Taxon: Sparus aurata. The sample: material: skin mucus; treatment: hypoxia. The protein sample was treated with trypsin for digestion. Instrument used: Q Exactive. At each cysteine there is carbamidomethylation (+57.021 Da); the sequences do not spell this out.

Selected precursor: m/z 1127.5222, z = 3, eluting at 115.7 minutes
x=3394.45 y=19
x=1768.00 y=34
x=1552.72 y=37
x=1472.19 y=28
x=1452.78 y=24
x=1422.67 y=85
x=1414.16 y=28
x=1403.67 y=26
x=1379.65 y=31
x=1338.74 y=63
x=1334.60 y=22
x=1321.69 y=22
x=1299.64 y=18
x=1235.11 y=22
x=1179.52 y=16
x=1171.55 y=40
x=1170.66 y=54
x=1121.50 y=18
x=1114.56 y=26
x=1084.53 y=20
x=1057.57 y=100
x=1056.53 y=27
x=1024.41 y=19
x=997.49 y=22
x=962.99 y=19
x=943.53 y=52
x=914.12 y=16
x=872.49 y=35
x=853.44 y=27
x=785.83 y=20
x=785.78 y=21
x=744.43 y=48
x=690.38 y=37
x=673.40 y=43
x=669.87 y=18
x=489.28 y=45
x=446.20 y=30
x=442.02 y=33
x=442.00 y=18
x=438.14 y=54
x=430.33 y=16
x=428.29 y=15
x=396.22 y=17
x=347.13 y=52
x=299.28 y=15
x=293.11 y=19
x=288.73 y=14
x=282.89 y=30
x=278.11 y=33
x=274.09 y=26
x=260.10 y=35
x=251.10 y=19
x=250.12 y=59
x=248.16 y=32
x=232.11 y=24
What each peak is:
489.28: y4
673.40: y6 +AL
744.43: y7 +A
872.49: y8 +Q
943.53: y9 +A
1057.57: y10 +N
1170.66: y11 +L
1338.74: y13 +PA
669.87: y13²⁺
1452.78: y14 +N
1056.53: y20²⁺
1235.11: y23²⁺ +ELD
1422.67: y26²⁺ +SCQ
1472.19: y27²⁺ +V
278.11: b2 +NY
438.14: b3 +C
1414.16: y26-NH3²⁺
260.10: b2-H2O
250.12: a2
1121.50: parent-H2O³⁺
347.13: internal-CVS
396.22: internal-NPAL
Top candidate: NYCVSCQELDSDVDKDNPALNAQAALSQVR (90%)
Elemental formula: C138H222N42O53S2 | Intensity explained: 55% | Cleavages seen: 14 of 29 | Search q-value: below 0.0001 | Source protein: Zinc ribbon domain containing 2 (ZNRD2, A0A671VIZ6) | Location: 67-96 | Measured neutral mass: 3379.545 Da